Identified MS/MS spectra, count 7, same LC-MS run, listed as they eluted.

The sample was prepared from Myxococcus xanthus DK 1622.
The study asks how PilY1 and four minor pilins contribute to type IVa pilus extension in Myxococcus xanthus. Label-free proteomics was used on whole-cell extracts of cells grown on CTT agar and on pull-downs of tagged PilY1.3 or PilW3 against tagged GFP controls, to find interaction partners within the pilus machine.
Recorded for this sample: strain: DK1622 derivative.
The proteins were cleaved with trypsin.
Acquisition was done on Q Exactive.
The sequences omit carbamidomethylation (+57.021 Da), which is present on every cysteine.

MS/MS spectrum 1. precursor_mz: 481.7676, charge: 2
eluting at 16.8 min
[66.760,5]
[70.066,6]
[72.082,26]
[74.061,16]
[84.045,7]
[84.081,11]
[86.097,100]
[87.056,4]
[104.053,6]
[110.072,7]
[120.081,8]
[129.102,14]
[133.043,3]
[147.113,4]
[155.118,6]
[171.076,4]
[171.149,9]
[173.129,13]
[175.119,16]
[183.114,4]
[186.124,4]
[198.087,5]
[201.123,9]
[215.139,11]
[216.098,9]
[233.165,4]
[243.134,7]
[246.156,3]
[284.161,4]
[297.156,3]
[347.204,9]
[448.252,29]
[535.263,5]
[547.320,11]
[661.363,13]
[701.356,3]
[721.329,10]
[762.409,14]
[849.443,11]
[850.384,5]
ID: LSTNVTTAR
Probability: 99%
Modified residues: none
Elemental formula: C39H71N13O15
Fragment matches:
72.08	immonium V
74.06	immonium T
86.10	immonium L/I
87.06	immonium N
173.13	a2
175.12	y1
183.11	b2-H2O
198.09	int TN-H2O
201.12	b2
216.10	int TN
246.16	y2
284.16	b3-H2O
347.20	y3
448.25	y4
547.32	y5
661.36	y6
762.41	y7
849.44	y8

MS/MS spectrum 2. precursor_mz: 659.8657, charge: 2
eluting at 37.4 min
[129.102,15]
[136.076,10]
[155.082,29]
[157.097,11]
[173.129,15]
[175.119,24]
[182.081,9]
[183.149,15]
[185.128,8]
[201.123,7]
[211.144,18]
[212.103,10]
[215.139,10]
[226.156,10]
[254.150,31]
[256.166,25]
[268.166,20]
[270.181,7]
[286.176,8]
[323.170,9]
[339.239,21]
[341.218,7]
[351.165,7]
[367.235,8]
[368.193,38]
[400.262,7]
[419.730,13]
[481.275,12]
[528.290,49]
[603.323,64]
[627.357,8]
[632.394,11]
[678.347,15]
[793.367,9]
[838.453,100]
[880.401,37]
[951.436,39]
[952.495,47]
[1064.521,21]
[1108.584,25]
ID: IPGVNPNVPNAAR
Probability: 99%
Modified residues: none
Elemental formula: C57H95N19O17
Fragment matches:
129.10	int GV-CO
155.08	int PG
157.10	int GV
175.12	y1
183.15	a2
211.14	b2
212.10	int NP
254.15	int PGV
268.17	b3
339.24	a4
367.24	b4
368.19	int PGVN
419.73	y8++
481.28	b5
528.29	y5
603.32	y12++
627.36	y6
838.45	y8
952.50	y9
1108.58	y11

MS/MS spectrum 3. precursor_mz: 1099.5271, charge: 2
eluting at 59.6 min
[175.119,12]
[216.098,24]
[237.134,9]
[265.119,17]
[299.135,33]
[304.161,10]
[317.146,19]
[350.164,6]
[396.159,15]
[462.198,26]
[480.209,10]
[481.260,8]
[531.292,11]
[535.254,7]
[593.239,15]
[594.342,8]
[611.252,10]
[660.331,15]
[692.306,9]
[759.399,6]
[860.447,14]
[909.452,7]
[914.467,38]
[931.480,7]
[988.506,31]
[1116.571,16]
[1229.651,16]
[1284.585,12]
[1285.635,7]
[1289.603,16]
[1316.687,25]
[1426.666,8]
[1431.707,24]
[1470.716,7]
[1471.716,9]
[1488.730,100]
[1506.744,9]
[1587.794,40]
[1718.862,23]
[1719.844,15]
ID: SQTYMVGNSLQGATVENIER selected as M+1
Probability: 90%
Modified residues: none
Elemental formula: C91H149N27O34S
Fragment matches:
175.12	y1
216.10	b2
265.12	int TY
299.14	b3-H2O
304.16	y2
317.15	b3
396.16	int TYM
462.20	b4-H2O
480.21	b4
531.29	y4
593.24	b5-H2O
611.25	b5
660.33	y5
692.31	b6-H2O
759.40	y6
860.45	y7
914.47	y8-NH3
931.48	y8
988.51	y9
1116.57	y10
1229.65	y11
1316.69	y12
1470.72	y14-NH3
1471.72	y14-NH3 13C

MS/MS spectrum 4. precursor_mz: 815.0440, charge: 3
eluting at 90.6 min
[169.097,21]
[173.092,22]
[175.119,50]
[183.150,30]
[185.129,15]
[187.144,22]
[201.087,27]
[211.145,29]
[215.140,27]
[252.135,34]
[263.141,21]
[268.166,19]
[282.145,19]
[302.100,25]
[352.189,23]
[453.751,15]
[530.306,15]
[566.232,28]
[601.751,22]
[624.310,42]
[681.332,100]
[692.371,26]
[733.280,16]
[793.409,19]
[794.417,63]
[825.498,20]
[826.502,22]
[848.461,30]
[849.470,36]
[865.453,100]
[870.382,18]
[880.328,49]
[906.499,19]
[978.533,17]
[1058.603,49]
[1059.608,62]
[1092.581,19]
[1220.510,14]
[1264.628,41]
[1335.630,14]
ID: MGHEDYFPATAMNIALGGGFTSR
Probability: 90%
Modified residues: none
Elemental formula: C107H159N29O33S2
Fragment matches:
169.10	int PA
173.09	int AT
175.12	y1
185.13	int IA
566.23	b10-H2O++
601.75	b11-H2O++
624.31	y6
681.33	y7
794.42	y8
865.45	y9
880.33	b7
978.53	y10
1092.58	y11
1220.51	b11

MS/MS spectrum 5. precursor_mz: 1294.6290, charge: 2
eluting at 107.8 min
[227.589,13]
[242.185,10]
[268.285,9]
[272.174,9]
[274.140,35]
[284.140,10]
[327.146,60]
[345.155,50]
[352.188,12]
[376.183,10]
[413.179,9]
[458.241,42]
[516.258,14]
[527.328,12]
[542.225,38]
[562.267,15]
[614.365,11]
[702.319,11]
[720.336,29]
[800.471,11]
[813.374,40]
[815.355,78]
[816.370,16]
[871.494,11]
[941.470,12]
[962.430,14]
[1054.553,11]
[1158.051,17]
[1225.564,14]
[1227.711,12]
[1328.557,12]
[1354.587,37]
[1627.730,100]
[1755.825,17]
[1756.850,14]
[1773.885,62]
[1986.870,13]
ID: ASWLFDLKPAMGATHFPWEEPSA
Probability: 90%
Modified residues: none
Elemental formula: C122H170N28O33S
Fragment matches:
242.19	int LK
274.14	y3
284.14	int PW
327.15	b3-H2O
345.16	b3
458.24	b4
542.23	int PWEE
562.27	int WLFD
702.32	b6-H2O
720.34	b6
815.36	y7
962.43	y8
1158.05	b20++
1627.73	y15
1755.83	y16
1756.85	b16-NH3
1773.89	b16

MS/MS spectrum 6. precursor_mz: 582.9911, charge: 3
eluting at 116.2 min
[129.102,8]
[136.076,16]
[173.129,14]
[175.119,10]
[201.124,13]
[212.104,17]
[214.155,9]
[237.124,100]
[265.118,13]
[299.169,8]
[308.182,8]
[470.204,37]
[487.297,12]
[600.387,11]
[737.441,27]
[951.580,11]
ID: TYSLVTMTLHLLAGAR
Probability: 90%
Modified residues: none
Elemental formula: C78H131N21O22S
Fragment matches:
136.08	immonium Y
173.13	int SL-CO
175.12	y1
201.12	int SL
237.12	a2
265.12	b2
487.30	y5
600.39	y6
737.44	y7
951.58	y9

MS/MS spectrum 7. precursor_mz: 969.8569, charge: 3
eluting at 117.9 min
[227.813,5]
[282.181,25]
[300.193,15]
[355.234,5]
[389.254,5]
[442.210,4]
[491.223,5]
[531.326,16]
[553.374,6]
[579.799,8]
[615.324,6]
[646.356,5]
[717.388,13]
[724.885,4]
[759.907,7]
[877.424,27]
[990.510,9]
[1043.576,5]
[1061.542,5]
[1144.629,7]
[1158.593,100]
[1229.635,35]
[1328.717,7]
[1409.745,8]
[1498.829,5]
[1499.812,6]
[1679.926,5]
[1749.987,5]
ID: VSLMTLDTGQHLLGLVAPALCADAATLR
Probability: 90%
Modified residues: only the fixed ones
Elemental formula: C126H215N35O39S2
Fragment matches:
282.18	b3-H2O
300.19	b3
389.25	y3
531.33	y5
579.80	y11++
615.32	y12++
646.36	y6
717.39	y7
724.89	b14-H2O++
877.42	y8
990.51	y9
1061.54	y10
1158.59	y11
1229.64	y12
1328.72	y13
1409.75	b13
1498.83	y15
1749.99	b17